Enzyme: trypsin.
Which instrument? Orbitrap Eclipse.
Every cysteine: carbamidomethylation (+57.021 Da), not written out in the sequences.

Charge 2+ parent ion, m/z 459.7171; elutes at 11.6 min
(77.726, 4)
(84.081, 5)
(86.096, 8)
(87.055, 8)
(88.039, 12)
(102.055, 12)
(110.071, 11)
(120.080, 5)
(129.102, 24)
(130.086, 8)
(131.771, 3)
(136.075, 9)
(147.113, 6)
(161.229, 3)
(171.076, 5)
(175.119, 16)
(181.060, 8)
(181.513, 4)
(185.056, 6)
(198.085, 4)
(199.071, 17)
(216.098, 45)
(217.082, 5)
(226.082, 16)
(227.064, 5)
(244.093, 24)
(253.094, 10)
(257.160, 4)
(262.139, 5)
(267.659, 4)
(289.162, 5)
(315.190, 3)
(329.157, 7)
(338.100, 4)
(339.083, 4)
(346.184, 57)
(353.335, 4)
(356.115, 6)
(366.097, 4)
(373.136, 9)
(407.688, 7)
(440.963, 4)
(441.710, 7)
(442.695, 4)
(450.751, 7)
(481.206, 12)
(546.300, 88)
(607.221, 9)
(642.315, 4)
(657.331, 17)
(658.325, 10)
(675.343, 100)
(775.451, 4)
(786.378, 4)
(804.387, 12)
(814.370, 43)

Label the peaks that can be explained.
175.119: y1
289.162: y2
346.184: y3
546.300: y5
675.343: y6
804.387: y7
244.093: b2
373.136: b3
329.157: y3-NH3
657.331: y6-H2O
786.378: y7-H2O
226.082: b2-H2O
227.064: b2-NH3
87.055: a1
216.098: a2
199.071: int ES-H2O
217.082: int ES
86.096: imm. L/I
102.055: imm. E

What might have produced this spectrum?
NEESLGNR [0.99]